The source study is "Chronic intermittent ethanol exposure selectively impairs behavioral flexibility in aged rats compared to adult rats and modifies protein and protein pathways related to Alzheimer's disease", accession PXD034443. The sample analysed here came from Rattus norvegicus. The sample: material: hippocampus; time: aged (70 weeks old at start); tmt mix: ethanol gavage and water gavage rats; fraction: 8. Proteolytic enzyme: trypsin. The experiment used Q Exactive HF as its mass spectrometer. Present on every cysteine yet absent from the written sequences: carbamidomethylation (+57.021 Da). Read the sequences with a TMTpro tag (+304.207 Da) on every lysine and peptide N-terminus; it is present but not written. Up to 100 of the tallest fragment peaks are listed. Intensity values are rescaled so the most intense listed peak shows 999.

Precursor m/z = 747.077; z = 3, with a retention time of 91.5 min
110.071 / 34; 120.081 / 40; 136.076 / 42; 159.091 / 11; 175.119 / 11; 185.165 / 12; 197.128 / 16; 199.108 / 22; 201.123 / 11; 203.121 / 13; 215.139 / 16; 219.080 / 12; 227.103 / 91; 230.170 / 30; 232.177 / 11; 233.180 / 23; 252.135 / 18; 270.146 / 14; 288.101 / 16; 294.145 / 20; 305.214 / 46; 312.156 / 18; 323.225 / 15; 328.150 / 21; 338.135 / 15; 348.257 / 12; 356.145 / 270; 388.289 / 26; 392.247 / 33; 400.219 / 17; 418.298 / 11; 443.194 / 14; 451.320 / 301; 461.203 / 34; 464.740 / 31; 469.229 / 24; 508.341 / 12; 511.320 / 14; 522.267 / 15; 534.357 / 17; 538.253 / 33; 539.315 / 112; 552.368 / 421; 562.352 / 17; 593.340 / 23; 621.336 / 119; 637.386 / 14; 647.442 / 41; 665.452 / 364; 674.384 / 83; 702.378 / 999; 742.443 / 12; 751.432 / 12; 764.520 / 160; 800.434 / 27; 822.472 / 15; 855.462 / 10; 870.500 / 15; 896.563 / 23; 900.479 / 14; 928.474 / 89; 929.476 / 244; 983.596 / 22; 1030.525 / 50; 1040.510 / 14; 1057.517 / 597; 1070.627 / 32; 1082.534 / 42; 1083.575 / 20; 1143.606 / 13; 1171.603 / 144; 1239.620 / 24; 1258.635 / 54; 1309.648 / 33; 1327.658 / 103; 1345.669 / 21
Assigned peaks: {"451.320": "y1", "552.368": "y2", "665.452": "y3", "764.520": "y4", "392.247": "b1", "539.315": "b2", "702.378": "b3", "928.474": "b5", "1057.517": "b6", "534.357": "y2-H2O", "647.442": "y3-H2O", "1239.620": "b8-H2O", "511.320": "a2", "674.384": "a3", "900.479": "a5", "197.128": "internal LT-H2O", "199.108": "internal PE-CO", "201.123": "internal IS", "215.139": "internal LT", "219.080": "internal SM", "227.103": "internal PE", "338.135": "internal PEE-H2O", "356.145": "internal PEE", "469.229": "internal PEEI", "120.081": "immonium F", "136.076": "immonium Y", "305.214": "whole tag"}
Peptide candidates: {"SFYPEEISSMVLTK": "very strong"}
Explained intensity: 71% | From protein: Heat shock 70 kDa protein 1B (Hspa1b, P0DMW1) | Position in protein: 113-126 | Organism: Rattus norvegicus | Observed mass: 2238.209 Da